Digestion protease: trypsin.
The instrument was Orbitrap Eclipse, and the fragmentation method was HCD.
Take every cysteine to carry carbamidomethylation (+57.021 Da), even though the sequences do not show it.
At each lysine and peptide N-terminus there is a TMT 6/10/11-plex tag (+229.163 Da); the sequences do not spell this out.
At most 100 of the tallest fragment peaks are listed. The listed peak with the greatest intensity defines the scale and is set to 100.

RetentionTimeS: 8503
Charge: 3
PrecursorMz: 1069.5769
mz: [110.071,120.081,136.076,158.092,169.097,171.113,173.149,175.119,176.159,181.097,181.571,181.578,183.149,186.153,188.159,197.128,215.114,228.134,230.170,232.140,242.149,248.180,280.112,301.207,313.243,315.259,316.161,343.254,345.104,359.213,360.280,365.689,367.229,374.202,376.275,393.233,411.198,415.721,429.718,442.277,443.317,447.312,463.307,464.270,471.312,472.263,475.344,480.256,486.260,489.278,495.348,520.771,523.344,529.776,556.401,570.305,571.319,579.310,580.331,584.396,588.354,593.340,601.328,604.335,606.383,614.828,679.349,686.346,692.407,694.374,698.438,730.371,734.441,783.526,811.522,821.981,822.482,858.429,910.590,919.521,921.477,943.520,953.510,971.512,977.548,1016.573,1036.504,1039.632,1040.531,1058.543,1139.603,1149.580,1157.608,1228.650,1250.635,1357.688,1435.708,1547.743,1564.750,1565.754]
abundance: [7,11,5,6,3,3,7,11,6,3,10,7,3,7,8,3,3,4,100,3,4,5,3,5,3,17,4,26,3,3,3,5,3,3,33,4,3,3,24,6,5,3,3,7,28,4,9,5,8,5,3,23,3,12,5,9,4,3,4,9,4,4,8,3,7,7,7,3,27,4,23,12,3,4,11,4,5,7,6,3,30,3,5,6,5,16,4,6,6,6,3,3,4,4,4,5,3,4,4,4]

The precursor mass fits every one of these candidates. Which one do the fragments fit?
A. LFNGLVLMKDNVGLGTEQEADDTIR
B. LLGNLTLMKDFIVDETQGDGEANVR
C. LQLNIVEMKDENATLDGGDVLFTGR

Choice C (LQLNIVEMKDENATLDGGDVLFTGR). Matched b and y ions stand at 2 for A, 2 for B and 20 for C.

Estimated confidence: 99%
Fragment ions:
ion	m/z
imm F	120.081
y1-NH3	158.092
y1	175.119
y2-NH3	215.114
cleaved tag	230.170
y2	232.140
a1	315.259
y3-NH3	316.161
b1	343.254
internal DGGD	345.104
a2	443.317
b2	471.312
y4	480.256
a3	556.401
b3	584.396
y5	593.340
internal MKD	604.335
y6	692.407
b4	698.438
a5	783.526
b5	811.522
b10^2	821.981
b10^2 iso1	822.482
b6	910.590
y9	921.477
b12^2	943.520
y10	1036.504
b7	1039.632
y11	1149.580
y12	1250.635
y14	1435.708
y15-NH3	1547.743
y15	1564.750
y15 iso1	1565.754
Likely also present: AYHEQLSVAEITNACFEPANQMVK [z=3] - y1 376.275, b2 464.270, y2 475.344, b3 601.328, y3 606.383, b4 730.371, y4 734.441, b5 858.429, y6 919.521, b6 971.512, y7 1016.573, b7 1058.543, b8 1157.608, b9 1228.650, b10 1357.688